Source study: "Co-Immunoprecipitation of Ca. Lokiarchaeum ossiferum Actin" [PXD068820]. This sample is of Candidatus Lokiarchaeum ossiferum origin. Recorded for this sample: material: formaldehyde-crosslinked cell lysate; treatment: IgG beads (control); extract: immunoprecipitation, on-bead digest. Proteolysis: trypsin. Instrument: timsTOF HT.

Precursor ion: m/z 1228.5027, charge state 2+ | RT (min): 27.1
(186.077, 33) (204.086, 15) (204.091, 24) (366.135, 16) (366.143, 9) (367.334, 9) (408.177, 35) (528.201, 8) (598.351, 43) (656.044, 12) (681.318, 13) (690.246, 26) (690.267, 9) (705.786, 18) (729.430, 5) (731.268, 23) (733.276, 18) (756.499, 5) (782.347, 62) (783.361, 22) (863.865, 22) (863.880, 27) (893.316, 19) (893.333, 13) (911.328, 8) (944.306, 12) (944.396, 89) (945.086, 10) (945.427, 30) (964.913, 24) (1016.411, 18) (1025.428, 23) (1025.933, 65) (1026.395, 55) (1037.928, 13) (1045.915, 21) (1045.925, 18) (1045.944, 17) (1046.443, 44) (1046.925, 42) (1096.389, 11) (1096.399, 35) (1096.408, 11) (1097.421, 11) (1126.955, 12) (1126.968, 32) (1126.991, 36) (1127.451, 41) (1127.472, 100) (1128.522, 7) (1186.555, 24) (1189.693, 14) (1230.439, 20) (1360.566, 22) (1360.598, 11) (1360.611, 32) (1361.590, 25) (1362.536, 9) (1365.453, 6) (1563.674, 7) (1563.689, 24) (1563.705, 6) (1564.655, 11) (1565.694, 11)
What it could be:
- VN(HexNAc4Hex3)QSHESDNK (prob. 90%)
Modified residues: an N-glycan of composition HexNAc4Hex3 on N2
Matched intensity: 17%
Protein: Radical SAM core domain-containing protein (NEF87_004477, A0ABY6HZ93)
Taxon: Candidatus Lokiarchaeum
Observed mass: 2454.991 Da
Order not shown by the fragments: V1-N2, Q3-S7, D8-K10
Peak annotations: 186.077 oxonium HexNAc-H2O, 204.086 oxonium HexNAc, 366.143 oxonium HexHexNAc, 528.201 oxonium Hex2HexNAc, 782.347 b7, 944.396 y8, 1025.428 Y5^2, 1360.598 Y1, 1563.674 Y2